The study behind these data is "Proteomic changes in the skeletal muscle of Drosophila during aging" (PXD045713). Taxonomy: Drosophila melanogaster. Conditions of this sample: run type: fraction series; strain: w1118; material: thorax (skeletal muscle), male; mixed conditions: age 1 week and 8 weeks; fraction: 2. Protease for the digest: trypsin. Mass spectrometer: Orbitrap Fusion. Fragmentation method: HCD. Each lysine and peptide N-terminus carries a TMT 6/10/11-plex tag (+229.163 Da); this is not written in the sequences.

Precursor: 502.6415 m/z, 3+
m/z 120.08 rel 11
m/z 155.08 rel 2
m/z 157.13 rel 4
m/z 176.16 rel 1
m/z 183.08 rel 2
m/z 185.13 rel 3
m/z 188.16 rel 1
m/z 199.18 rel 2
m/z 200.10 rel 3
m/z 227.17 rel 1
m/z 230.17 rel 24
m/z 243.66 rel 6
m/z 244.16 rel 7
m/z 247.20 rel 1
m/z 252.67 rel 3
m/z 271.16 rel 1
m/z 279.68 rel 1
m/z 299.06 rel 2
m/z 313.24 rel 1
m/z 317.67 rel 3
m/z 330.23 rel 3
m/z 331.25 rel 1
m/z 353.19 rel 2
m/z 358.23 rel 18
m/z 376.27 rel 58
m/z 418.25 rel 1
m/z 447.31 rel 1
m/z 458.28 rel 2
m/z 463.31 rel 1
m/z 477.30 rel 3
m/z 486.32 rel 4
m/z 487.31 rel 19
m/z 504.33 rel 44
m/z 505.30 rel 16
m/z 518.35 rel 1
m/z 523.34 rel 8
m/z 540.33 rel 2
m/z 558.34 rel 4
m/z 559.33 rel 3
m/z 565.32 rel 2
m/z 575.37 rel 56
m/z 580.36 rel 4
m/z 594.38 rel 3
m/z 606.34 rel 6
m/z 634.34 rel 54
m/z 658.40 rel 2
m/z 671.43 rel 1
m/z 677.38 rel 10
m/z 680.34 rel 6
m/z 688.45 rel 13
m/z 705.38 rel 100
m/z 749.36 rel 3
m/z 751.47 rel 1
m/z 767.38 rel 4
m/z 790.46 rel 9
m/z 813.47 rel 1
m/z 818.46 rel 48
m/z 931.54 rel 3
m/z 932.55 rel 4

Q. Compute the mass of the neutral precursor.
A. It is 1504.903 Da, since (m/z − 1.00728) × 3 gives that value.

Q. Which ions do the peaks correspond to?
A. 376.27 -> y1, 504.33 -> y2, 252.67 -> y2 2+, 575.37 -> y3, 688.45 -> y4, 358.23 -> b1, 505.30 -> b2, 634.34 -> b3, 705.38 -> b4, 818.46 -> b5, 931.54 -> b6, 486.32 -> y2-H2O, 487.31 -> y2-NH3, 244.16 -> y2-NH3 2+, 558.34 -> y3-NH3, 279.68 -> y3-NH3 2+, 671.43 -> y4-NH3, 330.23 -> a1, 477.30 -> a2, 606.34 -> a3, 677.38 -> a4, 790.46 -> a5, 157.13 -> int. AL-CO, 185.13 -> int. AL, 199.18 -> int. LL-CO, 200.10 -> int. AQ, 227.17 -> int. LL, 120.08 -> imm(F), 230.17 -> intact tag

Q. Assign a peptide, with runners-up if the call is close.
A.
- QFEALLAQK (confidence 99%)